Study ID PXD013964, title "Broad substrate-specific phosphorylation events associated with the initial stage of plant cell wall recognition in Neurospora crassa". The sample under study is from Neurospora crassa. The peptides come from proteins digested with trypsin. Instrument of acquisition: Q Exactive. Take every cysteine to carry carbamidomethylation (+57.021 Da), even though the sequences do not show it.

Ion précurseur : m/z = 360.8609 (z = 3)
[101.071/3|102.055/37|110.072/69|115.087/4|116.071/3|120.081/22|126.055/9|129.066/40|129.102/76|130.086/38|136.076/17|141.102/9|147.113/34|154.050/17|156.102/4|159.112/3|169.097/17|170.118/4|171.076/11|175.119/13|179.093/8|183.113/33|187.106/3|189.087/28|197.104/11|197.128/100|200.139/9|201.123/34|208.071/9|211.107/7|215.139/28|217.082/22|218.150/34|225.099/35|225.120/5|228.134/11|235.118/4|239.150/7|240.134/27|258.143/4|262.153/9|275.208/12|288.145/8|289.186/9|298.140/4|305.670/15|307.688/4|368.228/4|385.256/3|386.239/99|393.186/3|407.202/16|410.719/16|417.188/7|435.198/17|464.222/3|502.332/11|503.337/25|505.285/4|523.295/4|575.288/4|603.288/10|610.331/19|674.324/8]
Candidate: EIEVSHPAAK [very high, 99%]
Formula: C47H77N13O16
Calculated mass: 1079.5611 Da
Mass error: -0.2 ppm
Matched intensity: 49%
Backbone bonds with an ion: 6 of 9
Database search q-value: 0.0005
Taxon: Neurospora crassa
Observed mass: 1079.561 Da
What each peak is: y1 +K at 147.113, y2 +A at 218.150, y3 +A at 289.186, y4 +P at 386.239, y5 +H at 523.295, y5++ at 262.153, y6 +S at 610.331, y6++ at 305.670, y1-H2O at 129.102, y1-NH3 at 130.086, y2-H2O at 200.139, y2-NH3 at 201.123, y4-H2O at 368.228, y8-H2O++ at 410.719, b2-H2O at 225.120, a1 at 102.055, a2 at 215.139, internal PAA at 240.134, internal SHPA at 393.186, immonium H at 110.072